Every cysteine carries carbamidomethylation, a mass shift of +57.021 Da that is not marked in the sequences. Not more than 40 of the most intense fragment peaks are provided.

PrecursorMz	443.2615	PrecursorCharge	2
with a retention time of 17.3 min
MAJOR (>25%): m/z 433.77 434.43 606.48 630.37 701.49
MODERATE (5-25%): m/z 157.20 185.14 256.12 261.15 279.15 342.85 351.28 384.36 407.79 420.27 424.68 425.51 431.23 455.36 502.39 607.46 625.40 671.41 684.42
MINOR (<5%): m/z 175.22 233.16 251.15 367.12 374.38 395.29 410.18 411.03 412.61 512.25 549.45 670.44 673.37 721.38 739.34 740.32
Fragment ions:
701.49 y7
434.43 precursor-H2O^2
630.37 y6
502.39 y5
351.28 y7^2
185.14 b2
431.23 y4
684.42 y7-NH3
157.20 a2
625.40 b7
384.36 b4
455.36 b5
261.15 y2
407.79 y8^2
256.12 b3
739.34 b8
721.38 b8-H2O
374.38 y3
367.12 b4-NH3
512.25 b6
Best candidate: ALAQAGLNK
Probability correct: 0.99
Calculated mass: 884.5080 Da | Matched intensity: 68% | Backbone bonds with an ion: 8 of 8 | Neutral mass: 884.508 Da | Stretches of unproven order: none

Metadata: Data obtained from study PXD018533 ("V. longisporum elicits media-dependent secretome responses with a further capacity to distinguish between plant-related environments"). Origin (species): Verticillium longisporum. The proteins were cleaved with trypsin. Spectra from LTQ Orbitrap Velos, fragmentation method CID. Fragments were measured at unit resolution, so match them within 0.5 m/z.